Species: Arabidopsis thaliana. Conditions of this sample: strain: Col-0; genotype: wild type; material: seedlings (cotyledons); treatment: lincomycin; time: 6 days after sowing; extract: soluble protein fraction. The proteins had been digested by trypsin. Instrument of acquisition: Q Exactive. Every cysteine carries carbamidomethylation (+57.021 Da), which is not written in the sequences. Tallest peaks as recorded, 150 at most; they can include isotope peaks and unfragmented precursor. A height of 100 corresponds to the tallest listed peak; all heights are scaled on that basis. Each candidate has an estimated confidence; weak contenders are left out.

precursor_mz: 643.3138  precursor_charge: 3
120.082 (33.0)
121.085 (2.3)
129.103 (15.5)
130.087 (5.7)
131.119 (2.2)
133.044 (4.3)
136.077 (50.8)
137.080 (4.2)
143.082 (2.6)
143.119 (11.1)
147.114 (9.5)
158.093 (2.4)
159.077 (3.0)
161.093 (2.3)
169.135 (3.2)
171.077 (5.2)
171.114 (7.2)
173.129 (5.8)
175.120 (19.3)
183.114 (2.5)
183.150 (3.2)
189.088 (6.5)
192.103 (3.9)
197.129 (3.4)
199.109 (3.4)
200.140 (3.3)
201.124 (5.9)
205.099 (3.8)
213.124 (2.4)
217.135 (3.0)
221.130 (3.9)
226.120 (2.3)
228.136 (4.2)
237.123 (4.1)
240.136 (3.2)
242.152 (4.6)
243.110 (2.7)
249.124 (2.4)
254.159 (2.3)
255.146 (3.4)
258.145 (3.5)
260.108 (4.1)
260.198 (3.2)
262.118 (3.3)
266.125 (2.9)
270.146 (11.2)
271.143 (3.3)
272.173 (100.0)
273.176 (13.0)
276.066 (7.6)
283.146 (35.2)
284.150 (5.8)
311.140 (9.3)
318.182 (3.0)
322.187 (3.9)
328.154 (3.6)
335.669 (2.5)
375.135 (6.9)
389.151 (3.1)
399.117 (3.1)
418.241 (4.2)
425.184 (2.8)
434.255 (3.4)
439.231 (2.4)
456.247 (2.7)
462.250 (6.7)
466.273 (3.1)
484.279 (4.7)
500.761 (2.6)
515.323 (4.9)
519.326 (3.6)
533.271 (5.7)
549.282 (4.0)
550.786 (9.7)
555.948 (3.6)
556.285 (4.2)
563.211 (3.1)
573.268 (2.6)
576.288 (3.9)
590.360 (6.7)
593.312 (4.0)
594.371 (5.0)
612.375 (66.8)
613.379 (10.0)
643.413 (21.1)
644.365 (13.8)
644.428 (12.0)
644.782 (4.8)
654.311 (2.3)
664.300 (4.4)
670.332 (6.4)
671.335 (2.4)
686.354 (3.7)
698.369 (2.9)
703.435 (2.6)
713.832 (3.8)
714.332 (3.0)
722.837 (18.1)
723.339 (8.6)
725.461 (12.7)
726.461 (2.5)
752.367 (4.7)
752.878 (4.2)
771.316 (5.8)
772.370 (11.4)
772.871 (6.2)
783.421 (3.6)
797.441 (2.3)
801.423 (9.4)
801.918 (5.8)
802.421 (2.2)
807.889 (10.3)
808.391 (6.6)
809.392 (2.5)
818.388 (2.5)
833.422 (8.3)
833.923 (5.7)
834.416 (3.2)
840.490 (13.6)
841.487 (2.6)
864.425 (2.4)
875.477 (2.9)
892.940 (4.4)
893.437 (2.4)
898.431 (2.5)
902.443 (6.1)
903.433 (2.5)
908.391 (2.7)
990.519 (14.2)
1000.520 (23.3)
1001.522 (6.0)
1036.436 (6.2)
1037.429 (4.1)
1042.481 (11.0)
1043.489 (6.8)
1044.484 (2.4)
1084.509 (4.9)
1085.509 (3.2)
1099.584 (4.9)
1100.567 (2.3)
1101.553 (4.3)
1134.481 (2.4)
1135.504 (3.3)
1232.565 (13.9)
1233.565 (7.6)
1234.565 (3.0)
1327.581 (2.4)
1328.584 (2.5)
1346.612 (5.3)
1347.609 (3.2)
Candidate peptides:
- FPTGVVNEGEDIHDGSVR	very likely, 90%
PTMs: none
Mass error: +6.4 ppm
Share of listed intensity explained: 11%
Backbone bonds with an ion: 8 of 17
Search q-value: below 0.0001
Peak assignments: 175.120 -> y1; 418.241 -> y4; 533.271 -> y5; 670.332 -> y6; 335.669 -> y6(2+); 783.421 -> y7; 1084.509 -> y10; 1327.581 -> y12; 664.300 -> y12(2+); 713.832 -> y13(2+); 158.093 -> y1-NH3; 217.135 -> a2; 318.182 -> a3; 120.082 -> F immonium; 121.085 -> F immonium isotope; 671.335 -> y6 isotope; 714.332 -> y13(2+) isotope; 1085.509 -> y10 isotope; 1328.584 -> y12 isotope